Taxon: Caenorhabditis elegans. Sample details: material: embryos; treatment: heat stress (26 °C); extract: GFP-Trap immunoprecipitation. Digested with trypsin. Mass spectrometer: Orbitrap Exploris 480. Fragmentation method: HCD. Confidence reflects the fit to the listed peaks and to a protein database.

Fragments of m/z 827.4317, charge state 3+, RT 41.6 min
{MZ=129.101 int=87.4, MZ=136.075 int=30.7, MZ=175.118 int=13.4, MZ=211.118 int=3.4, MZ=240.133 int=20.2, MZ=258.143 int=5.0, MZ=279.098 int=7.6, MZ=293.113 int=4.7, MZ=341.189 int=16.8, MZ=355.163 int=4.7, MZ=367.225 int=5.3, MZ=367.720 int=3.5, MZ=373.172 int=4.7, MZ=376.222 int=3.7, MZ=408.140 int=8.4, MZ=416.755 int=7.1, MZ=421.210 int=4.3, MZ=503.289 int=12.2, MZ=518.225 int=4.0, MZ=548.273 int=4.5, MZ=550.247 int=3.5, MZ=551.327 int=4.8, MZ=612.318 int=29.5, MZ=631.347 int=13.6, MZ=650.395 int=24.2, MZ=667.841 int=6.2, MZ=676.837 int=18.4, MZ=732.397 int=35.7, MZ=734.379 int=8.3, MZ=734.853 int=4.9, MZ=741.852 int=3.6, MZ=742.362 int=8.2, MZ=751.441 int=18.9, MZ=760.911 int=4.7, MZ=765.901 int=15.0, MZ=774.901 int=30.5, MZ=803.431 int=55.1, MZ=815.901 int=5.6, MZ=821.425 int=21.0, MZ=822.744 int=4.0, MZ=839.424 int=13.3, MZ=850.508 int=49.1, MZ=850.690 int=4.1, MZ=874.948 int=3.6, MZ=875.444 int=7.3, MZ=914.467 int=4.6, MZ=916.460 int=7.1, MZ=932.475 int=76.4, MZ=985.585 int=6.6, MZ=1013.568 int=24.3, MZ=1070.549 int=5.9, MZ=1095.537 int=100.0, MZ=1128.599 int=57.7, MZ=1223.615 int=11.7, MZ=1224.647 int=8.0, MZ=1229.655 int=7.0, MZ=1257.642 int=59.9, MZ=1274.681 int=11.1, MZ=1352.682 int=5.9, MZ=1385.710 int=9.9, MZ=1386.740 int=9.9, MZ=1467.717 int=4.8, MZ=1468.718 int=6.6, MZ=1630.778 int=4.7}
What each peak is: 175.118 is y1, 503.289 is y4, 631.347 is y5, 732.397 is y6, 803.431 is y7, 932.475 is y8, 1095.537 is y9, 548.273 is y9^2, 1223.615 is y10, 612.318 is y10^2, 1352.682 is y11, 676.837 is y11^2, 1467.717 is y12, 1630.778 is y13, 1070.549 is y18^2, 341.189 is b3, 551.327 is b5, 650.395 is b6, 751.441 is b7, 376.222 is b7^2, 850.508 is b8, 1013.568 is b9, 1128.599 is b10, 1257.642 is b11, 774.901 is b13^2, 839.424 is b14^2, 874.948 is b15^2, 914.467 is y8-18, 667.841 is y11-18^2, 421.210 is b4-17, 367.225 is b7-18^2, 416.755 is b8-18^2, 765.901 is b13-18^2, 916.460 is b16-18^2, 821.425 is precursor-18^3, 240.133 is EK-18 internal, 258.143 is EK internal, 279.098 is YD internal, 293.113 is YE internal, 373.172 is DEK internal, 408.140 is YDE internal, 550.247 is EKYE internal, 136.075 is Imm-Y, 875.444 is b15^2 M+1, 1468.718 is y12 M+1
What it could be:
#1 [+42.0106]-AARPLVTVYDEKYEATQSQIR [0.99]
Modified residues: acetylation on the N-terminus
Molecular formula: C109H174N30O36
Monoisotopic mass: 2479.2707 Da
Bonds covered: 15 of 20
Source protein: Large ribosomal subunit protein uL4 (rpl-4, O02056)
Organism: Caenorhabditis elegans
Measured neutral mass: 2479.273 Da
Stretches of unproven order: A1-R3, P4-L5, S18-I20